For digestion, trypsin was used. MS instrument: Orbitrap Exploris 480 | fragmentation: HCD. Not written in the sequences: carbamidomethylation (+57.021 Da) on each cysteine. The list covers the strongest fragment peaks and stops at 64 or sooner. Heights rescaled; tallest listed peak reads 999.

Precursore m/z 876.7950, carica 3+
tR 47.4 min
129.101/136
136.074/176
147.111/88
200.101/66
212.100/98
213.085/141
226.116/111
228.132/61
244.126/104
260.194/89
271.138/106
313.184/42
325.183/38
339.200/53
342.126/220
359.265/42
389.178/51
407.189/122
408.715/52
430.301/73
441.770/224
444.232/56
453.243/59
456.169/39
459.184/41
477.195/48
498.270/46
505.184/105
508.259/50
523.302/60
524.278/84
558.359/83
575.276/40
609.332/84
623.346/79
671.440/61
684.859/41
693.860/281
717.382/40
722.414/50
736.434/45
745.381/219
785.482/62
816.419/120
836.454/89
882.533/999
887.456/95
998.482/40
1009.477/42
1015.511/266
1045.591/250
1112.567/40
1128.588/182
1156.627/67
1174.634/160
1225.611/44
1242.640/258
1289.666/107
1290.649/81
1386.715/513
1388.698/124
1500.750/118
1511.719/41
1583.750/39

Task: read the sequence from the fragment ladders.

Precursor m/z = 876.7950, charge = 3+, neutral mass = 2627.363 Da.

Take water plus a proton (19.018) as the start and read the y series from the C-terminus:
y1 147.111: +128.093 = K
y2 260.194: +113.083 = L/I
y3 359.265: +99.071 = V
y4 430.301: +71.036 = A
y5 558.359: +128.058 = Q
y6 671.440: +113.081 = L/I
y7 785.482: +114.042 = N
y8 882.533: +97.051 = P
y9 1045.591: +163.058 = Y
y10 1174.634: +129.043 = E
y11 1289.666: +115.032 = D
y12 1386.715: +97.049 = P
y13 1500.750: +114.035 = N
From: last y ion; to: whole peptide (MH+); difference: 1127.62 = unidentified residues

The b ladder begins at 1.007 (a proton) and is read from the N-terminus:
b2 244.126: +243.119 = tentatively D + K, or G + W, or R + S, order unknown
b3 407.189: +163.063 = Y
b5 575.276: +168.087 = tentatively A + P, order unknown
b7 745.381: +170.105 = tentatively A + V, or G + L/I, order unknown
b8 816.419: +71.038 = A
b9 887.456: +71.037 = A
b10 1015.511: +128.055 = Q
b11 1128.588: +113.077 = L/I
b12 1242.640: +114.052 = N
b? 1583.750: +341.110 = unidentified residues

What the steps support is [243.119]Y[168.087][170.105]AAQLNPDEYPNLQAVLK; they leave the rest open. Mass does not tell L from I, so L stands for either.

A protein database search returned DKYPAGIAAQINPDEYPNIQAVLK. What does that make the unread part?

The gap of 243.119 is DK, calculated 243.122.
The gap of 168.087 is PA, calculated 168.090.
The gap of 170.105 is GI, calculated 170.106.
Whole peptide: calculated 2627.360 Da, measured 2627.363.

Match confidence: secure
Identified fragments: y1-H2O at 129.101, imm Y at 136.074, y1 at 147.111, int(AQ) at 200.101, int(NP) at 212.100, int(PD) at 213.085, b2-H2O at 226.116, int(IN) at 228.132, b2 at 244.126, y2 at 260.194, int(AAQ) at 271.138, int(AQI) at 313.184, int(INP) at 325.183, int(PAGI) at 339.200, int(PDE) at 342.126, y3 at 359.265, b3-H2O at 389.178, b3 at 407.189, b8++ at 408.715, y4 at 430.301, y8++ at 441.770, b9++ at 444.232, int(QINP) at 453.243, int(NPDE) at 456.169, int(PDEY) at 505.184, b10++ at 508.259, y9++ at 523.302, int(PNIQA) at 524.278, y5 at 558.359, b5 at 575.276, int(PNIQAV) at 623.346, y6 at 671.440, y12-H2O++ at 684.859, y12++ at 693.860, a7 at 717.382, b7 at 745.381, y7 at 785.482, b8 at 816.419, y8 at 882.533, b9 at 887.456, b10-NH3 at 998.482, b10 at 1015.511, y9 at 1045.591, b11 at 1128.588, y10-H2O at 1156.627, y10 at 1174.634, b12-NH3 at 1225.611, b12 at 1242.640, y11 at 1289.666, y12 at 1386.715, y13 at 1500.750, b15 at 1583.750